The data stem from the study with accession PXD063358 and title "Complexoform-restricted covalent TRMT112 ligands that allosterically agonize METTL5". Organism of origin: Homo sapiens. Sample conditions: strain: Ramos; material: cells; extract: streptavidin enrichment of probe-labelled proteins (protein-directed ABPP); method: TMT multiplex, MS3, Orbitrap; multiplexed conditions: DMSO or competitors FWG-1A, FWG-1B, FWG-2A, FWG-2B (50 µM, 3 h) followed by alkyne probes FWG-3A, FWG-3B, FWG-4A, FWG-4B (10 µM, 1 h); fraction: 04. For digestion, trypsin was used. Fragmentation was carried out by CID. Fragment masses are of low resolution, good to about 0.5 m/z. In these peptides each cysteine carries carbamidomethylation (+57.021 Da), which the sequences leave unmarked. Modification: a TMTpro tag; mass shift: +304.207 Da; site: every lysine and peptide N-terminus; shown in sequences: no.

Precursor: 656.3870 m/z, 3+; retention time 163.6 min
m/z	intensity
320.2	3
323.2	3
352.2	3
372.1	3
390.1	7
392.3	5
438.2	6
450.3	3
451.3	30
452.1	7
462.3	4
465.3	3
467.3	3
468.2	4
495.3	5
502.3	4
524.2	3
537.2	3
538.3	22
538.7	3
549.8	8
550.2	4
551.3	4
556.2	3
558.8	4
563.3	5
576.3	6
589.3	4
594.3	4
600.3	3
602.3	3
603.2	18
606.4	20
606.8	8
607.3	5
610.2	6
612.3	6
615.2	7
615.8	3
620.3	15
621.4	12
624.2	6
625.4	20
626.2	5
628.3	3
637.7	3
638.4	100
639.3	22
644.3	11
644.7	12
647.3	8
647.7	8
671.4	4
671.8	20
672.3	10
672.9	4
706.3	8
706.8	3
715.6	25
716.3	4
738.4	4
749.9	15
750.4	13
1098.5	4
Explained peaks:
y1	451.3
y2	538.3
y3	625.4
y4	738.4
b2	551.3
b9++	671.8
b10++	715.6
b8-H2O++	606.4
a3	620.3
y3 isotope	626.2
Best hit: FVPFSFSLLSSK
Probability: 99%
PTMs: only the fixed ones
Theoretical neutral mass: 1966.1425 Da
Error: -1.7 ppm
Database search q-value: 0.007
Organism: Homo sapiens
Measured neutral mass: 1966.139 Da